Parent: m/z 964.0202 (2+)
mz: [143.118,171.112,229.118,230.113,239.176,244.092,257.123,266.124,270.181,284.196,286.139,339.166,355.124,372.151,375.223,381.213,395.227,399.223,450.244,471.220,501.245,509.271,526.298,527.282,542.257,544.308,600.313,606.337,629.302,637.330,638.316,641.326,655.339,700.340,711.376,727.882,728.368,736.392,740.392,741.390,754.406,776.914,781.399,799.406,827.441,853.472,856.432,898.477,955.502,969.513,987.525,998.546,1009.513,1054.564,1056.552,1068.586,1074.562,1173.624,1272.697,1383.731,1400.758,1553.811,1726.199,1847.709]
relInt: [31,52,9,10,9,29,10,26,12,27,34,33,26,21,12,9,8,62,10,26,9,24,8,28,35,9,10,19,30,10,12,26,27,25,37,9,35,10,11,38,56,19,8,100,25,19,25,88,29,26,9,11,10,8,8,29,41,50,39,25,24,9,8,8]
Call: LGLDQQVVSYLHQAVGLS (99%)
Chemical formula: C86H139N23O27
Precursor error: +2.5 ppm
Observed mass: 1926.026 Da
Order not fixed by the main ion series: L1-G2, Y10-L11, H12-Q13, V15-S18
Fragment assignments:
143.12,a(2)
171.11,b(2)
229.12,internal-LD
244.09,internal-DQ
257.12,internal-QQ
266.12,internal-HQ
270.18,internal-VGL
284.20,b(3)
286.14,internal-GLD
372.15,internal-DQQ
375.22,y(4)
381.21,b(4)-18
399.22,b(4)
450.24,internal-LHQA
471.22,internal-DQQV
501.25,internal-SYLH
509.27,b(5)-18
527.28,b(5)
637.33,b(6)-18
638.32,b(6)-17
655.34,b(6)
711.38,y(7)
736.39,b(7)-18
741.39,b(13)^2+
754.41,b(7)
776.91,b(14)^2+
853.47,b(8)
898.48,y(17)-18^2+
955.50,p-17^2+
969.51,y(9)-18
987.53,y(9)
1056.55,y(10)-18
1074.56,y(10)
1173.62,y(11)
1272.70,y(12)
1383.73,y(13)-17
1400.76,y(13)

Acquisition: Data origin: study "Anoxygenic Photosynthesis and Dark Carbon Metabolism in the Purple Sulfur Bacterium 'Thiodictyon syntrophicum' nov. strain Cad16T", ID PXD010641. Material from Candidatus Thiodictyon syntrophicum str. Cad16 was analysed. The protease used was trypsin. The instrument was Q Exactive, and the fragmentation method was HCD.